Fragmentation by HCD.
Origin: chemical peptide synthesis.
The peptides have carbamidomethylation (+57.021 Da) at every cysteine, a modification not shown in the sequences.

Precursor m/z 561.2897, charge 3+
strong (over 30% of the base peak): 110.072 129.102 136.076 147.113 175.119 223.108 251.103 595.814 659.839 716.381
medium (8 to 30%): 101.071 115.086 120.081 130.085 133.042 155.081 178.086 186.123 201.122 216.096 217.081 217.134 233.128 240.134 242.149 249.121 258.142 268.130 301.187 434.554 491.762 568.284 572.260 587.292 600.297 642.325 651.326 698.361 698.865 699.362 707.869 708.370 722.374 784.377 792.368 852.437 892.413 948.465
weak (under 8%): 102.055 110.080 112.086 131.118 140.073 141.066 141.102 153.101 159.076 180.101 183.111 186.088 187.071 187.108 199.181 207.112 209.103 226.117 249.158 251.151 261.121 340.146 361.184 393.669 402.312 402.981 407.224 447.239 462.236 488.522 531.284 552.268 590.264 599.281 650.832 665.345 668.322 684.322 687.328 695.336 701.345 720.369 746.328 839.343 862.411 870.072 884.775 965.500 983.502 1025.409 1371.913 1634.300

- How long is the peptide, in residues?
  Residues: 14.

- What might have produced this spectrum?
  SYLQAHQRVHTGER (prob. 99%)

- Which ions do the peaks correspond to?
  y1 (175.119) | y3 (361.184) | y4 (462.236) | y5 (599.281) | y6 (698.361) | y8^2+ (491.762) | y10^2+ (595.814) | y11^2+ (659.839) | y12^2+ (716.381) | b2 (251.103) | y8-NH3 (965.500) | y10-NH3^2+ (587.292) | y11-H2O^2+ (650.832) | y11-NH3^2+ (651.326) | y12-NH3^2+ (707.869) | a2 (223.108) | int. TG-H2O (141.066) | int. TG (159.076) | int. GE (187.071) | int. AH (209.103) | int. LQ (242.149) | imm. Q (101.071) | imm. E (102.055) | imm. H (110.072) | imm. R-NH3 (112.086) | imm. Y (136.076) | y12-NH3^2+ 13C (708.370)

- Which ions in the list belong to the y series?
  y1, y3, y4, y5, y6, y8, y10, y11 and y12.

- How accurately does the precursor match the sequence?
  The calculated value is m/z 561.2888, and the resulting error is +1.7 ppm.

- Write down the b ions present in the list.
  b2.

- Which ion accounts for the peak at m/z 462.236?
  Ion y4 is the peak at m/z 462.236: the last 4 residues (TGER), charge 1+.